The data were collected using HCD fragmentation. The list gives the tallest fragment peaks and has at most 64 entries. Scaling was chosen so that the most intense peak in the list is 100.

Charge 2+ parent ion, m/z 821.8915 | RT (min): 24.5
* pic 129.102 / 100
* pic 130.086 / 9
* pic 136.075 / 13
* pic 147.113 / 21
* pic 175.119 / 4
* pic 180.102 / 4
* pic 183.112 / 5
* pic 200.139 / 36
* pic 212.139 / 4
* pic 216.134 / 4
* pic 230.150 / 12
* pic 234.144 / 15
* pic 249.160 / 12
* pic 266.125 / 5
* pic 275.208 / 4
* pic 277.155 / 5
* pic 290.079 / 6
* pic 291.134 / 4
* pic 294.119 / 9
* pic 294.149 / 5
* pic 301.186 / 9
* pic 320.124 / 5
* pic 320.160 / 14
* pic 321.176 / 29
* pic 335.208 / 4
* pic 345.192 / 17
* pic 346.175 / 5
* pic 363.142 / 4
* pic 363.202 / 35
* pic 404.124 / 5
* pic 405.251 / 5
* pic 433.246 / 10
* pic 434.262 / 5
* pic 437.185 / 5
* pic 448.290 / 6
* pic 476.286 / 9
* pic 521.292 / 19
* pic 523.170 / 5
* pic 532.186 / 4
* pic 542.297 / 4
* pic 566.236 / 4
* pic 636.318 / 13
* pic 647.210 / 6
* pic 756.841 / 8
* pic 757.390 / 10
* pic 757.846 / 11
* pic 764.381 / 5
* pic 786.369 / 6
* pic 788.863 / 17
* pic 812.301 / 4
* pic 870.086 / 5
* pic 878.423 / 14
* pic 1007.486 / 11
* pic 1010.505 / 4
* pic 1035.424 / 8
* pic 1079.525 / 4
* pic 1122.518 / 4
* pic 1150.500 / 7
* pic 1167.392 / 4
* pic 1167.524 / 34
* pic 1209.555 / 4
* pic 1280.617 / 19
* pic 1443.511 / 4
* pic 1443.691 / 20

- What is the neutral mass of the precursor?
  1641.768 Da, i.e. (m/z − 1.00728) × 2.

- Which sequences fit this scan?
  AKYIC[+57.0215]ENQDSISSK [0.99]

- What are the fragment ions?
  y1-H2O 129.102; b2 200.139; b3 363.202; y3 321.176; y1 147.113; y5 521.292; b3-H2O 345.192; y2 234.144; y8 878.423; b5 636.318; imm. Y 136.075; y1-NH3 130.086; b4 476.286; a4 448.290; y13^2+ 786.369; b3-NH3 346.175; y4 434.262; internal YIC[+57.0215] 437.185; y7 764.381; internal C[+57.0215]EN 404.124; internal KYI 405.251; b2-NH3 183.112; y2-H2O 216.134; a3 335.208

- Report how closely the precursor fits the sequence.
  The calculated m/z comes out at 821.8907, for an error of +1.0 ppm.

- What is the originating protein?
  Albumin (ALB, P02768), residues 285 to 298.